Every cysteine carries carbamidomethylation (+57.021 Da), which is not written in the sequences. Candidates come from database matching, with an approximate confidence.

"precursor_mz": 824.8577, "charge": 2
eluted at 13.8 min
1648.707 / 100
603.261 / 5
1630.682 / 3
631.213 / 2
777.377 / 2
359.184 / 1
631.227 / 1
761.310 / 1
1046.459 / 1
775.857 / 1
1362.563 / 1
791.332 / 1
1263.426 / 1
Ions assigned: y8 (1046.459); b3 (359.184); b5 (603.261); b10^2 (631.213); precursor-98^2 (775.857); precursor (1648.707)
Putative IDs:
1) MRAEDGENY[+79.9663]DIKK, probability 0.90
PTMs: phosphorylation on Y9; Calculated mass: 1647.6964 Da; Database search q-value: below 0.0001; Source protein: Tubulin-specific chaperone A (TBCA, O75347); Residues: 40-52; Organism: Homo sapiens

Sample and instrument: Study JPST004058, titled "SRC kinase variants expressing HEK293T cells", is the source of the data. The specimen is from Homo sapiens. The sample: strain: HEK293T; material: cell lysate; extract: TiO2 phosphopeptide enrichment. Proteins were cut into peptides with trypsin.